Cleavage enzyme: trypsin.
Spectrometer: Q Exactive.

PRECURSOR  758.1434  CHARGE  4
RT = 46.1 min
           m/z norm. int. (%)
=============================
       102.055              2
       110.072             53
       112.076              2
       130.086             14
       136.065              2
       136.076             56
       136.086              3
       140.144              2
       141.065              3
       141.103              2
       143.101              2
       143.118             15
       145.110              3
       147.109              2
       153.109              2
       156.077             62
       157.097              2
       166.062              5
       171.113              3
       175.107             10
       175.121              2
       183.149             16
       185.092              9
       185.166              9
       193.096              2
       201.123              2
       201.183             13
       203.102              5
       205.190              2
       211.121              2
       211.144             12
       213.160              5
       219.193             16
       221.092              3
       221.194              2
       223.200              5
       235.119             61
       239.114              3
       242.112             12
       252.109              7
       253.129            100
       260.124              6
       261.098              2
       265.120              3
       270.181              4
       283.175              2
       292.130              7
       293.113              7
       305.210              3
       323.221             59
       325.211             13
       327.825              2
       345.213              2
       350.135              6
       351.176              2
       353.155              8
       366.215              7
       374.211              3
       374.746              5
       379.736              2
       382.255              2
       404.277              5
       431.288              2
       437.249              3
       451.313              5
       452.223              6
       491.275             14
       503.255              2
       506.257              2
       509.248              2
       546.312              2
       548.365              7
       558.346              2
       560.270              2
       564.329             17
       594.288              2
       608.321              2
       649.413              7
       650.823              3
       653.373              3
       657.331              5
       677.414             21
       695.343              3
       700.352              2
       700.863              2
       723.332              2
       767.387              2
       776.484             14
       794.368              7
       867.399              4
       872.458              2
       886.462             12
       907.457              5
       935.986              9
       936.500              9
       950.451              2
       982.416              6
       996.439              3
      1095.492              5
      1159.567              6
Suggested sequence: [iTRAQ8plex]-TTGIVLDSGDGVTHNVPIYEGYALPH
Assignment confidence: fairly confident, 90%
Alternatives: -
Modified residues: an iTRAQ 8-plex tag on the N-terminus; Calculated mass: 3028.5449 Da; Error: -0.1 ppm; Matched intensity: 64%; Backbone bonds with an ion: 10 of 25; Precursor neutral mass: 3028.544 Da; Peptide ends: one end was not made by the enzyme
Peak labels: 156.077 y1 +H | 253.129 y2 +P | 366.215 y3 +L | 437.249 y4 +A | 657.331 y6 +GY | 1159.567 y10 | 564.329 b3 +[iTRAQ8plex]-TTG | 677.414 b4 +I | 776.484 b5 +V | 886.462 b15^2+ | 935.986 b16^2+ +V | 235.119 y2-H2O | 546.312 b3-H2O | 649.413 a4 | 143.118 int. GI-CO | 157.097 int. GV | 171.113 int. GI | 183.149 int. PI-CO | 185.166 int. IV-CO | 193.096 int. GY-CO | 201.123 int. VT | 211.144 int. PI | 213.160 int. IV | 221.092 int. GY | 239.114 int. TH | 252.109 int. HN | 265.120 int. YE-CO | 270.181 int. GIV | 292.130 int. GYA | 293.113 int. YE | 350.135 int. YEG | 351.176 int. HNV | 353.155 int. THN | 452.223 int. VTHN | 560.270 int. PIYEG | 723.332 int. PIYEGY | 102.055 Imm-E | 110.072 Imm-H | 136.076 Imm-Y | 305.210 tag ion